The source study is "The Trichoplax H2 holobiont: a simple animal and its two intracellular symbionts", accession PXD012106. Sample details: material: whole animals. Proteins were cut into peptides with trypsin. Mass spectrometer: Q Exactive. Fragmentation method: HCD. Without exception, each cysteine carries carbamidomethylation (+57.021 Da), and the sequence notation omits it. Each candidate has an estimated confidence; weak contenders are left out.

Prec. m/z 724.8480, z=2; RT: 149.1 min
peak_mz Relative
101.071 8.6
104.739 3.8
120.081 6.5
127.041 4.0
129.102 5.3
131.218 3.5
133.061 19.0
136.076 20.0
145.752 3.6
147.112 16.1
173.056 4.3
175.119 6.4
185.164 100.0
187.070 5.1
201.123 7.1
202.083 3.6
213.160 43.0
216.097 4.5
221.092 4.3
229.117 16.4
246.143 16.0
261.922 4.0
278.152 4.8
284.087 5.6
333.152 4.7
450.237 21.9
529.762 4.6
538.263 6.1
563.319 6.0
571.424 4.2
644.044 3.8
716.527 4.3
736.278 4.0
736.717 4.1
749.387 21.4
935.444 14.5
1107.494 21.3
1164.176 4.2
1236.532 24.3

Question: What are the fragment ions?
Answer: 129.102 is y1-H2O; 147.112 is y1; 173.056 is int. GD; 185.164 is a2; 187.070 is int. EG; 201.123 is int. VE-CO; 213.160 is b2; 229.117 is int. VE; 278.152 is y2; 450.237 is y4; 563.319 is y5; 749.387 is y7; 935.444 is y9; 1107.494 is y11; 1236.532 is y12

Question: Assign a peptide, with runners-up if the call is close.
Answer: LVEGDGEADITAMK [high]

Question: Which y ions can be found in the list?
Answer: y1, y2, y4, y5, y7, y9, y11 and y12.